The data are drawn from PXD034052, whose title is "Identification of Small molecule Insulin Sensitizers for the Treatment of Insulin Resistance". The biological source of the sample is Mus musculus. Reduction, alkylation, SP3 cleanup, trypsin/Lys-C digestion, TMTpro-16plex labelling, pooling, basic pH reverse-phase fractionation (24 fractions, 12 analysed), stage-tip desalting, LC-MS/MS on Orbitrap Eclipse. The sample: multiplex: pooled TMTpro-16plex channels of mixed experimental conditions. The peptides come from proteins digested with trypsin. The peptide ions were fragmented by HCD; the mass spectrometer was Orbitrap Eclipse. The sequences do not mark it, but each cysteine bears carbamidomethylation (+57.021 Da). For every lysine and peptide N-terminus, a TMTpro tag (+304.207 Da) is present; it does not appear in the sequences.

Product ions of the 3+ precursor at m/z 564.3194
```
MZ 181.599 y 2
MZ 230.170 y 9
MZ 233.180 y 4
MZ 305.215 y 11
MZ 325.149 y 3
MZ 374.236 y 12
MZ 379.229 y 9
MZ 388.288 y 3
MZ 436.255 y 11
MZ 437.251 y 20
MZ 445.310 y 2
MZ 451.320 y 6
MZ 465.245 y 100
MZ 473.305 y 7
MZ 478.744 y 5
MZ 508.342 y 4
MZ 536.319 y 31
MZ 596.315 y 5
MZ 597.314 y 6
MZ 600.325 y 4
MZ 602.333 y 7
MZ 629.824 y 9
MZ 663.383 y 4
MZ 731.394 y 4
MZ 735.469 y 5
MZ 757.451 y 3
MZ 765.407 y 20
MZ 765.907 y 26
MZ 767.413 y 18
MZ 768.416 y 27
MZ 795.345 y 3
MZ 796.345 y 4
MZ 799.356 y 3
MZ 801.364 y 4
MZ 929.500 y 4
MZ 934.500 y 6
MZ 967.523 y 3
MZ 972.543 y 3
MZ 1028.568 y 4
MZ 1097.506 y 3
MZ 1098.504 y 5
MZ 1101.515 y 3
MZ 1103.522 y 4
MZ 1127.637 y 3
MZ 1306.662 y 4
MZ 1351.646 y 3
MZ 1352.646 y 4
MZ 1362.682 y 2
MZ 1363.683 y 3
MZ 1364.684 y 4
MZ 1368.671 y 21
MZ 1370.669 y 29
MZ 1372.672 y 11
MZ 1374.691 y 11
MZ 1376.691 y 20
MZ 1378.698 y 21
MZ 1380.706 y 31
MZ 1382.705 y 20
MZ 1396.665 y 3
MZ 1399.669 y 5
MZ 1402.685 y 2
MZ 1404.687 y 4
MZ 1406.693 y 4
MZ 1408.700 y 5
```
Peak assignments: -
Match: no peptide assigned
Precursor neutral mass: 1689.936 Da